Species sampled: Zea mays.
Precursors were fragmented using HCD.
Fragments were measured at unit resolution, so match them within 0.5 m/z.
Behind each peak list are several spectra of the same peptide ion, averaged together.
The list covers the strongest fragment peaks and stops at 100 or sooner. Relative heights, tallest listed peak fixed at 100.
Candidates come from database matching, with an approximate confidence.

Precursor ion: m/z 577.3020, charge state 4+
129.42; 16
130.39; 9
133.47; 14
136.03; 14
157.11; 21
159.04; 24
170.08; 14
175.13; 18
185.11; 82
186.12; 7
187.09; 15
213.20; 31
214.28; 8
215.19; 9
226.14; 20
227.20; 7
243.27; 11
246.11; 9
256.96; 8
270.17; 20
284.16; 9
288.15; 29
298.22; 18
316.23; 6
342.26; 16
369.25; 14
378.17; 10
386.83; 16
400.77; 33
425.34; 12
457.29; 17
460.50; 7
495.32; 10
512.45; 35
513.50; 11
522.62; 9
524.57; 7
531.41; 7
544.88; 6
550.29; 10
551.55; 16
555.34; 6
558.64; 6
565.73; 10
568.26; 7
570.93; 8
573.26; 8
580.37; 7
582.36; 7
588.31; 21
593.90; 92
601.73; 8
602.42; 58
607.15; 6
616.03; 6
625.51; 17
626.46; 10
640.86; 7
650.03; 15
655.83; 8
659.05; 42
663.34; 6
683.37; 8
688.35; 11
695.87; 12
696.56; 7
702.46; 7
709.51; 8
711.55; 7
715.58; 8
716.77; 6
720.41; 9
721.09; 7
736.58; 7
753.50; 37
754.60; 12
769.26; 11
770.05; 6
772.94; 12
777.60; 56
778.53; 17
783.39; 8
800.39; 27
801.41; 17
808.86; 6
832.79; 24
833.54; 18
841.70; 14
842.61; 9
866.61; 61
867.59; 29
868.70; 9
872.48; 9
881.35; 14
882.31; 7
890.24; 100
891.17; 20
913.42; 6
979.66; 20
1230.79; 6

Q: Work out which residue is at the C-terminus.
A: Arginine, i.e. R.

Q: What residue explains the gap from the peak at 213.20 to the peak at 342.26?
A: Here the gap is 129.06, a match for glutamate (E) with its residue mass of 129.04.

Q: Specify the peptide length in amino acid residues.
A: Number of residues: 18.

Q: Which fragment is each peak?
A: 136.03 -> Imm-Y, 157.11 -> y1-H2O, 159.04 -> Imm-W, 175.13 -> y1, 185.11 -> a2, 213.20 -> b2, 288.15 -> y2, 342.26 -> b3, 425.34 -> y3, 495.32 -> y4-NH3, 512.45 -> y4, 513.50 -> y4 M+1, 593.90 -> y14³⁺, 616.03 -> y10²⁺, 625.51 -> y5, 695.87 -> y11²⁺, 721.09 -> b11²⁺, 753.50 -> y6, 754.60 -> y6 M+1, 777.60 -> y12²⁺ or b12²⁺, 841.70 -> y13²⁺ or b13²⁺, 866.61 -> y7, 867.59 -> y7 M+1, 890.24 -> y14²⁺, 979.66 -> y8, 1230.79 -> y10

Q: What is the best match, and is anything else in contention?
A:
1) VIEWPQYC[Carbamidomethyl]NHILQISHLR: 99%